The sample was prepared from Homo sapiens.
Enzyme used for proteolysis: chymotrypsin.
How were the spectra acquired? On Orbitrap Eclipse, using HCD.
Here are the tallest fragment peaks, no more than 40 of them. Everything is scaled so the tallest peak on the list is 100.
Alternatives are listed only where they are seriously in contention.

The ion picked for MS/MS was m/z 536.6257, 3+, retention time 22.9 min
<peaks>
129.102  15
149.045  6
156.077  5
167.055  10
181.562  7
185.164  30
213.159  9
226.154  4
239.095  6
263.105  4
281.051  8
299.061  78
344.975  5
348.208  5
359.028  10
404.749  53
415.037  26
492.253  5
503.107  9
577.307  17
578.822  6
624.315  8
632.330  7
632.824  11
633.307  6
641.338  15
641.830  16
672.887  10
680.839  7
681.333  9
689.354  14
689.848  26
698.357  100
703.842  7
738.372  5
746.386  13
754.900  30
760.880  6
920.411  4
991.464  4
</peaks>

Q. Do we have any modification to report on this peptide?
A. No.

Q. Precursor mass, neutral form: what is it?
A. Result 1606.855 Da; calc: (m/z − 1.00728) × 3.

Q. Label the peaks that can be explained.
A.
* 404.749 = y6++
* 577.307 = y9++ +TED
* 641.338 = y10++ +Q
* 698.357 = y11++ +N
* 754.900 = y12++ +L
* 213.159 = b2 +VL
* 689.354 = b11++
* 632.330 = y10-H2O++
* 632.824 = y10-NH3++
* 689.848 = y11-NH3++
* 746.386 = y12-NH3++
* 920.411 = b8-NH3
* 680.839 = b11-NH3++
* 185.164 = a2

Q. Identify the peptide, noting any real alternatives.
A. VLNQTEDHRQRVL
Probability: 99%

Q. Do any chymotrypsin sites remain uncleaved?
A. 1 missed: after L2.

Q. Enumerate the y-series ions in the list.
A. y6, y9, y10, y11 and y12.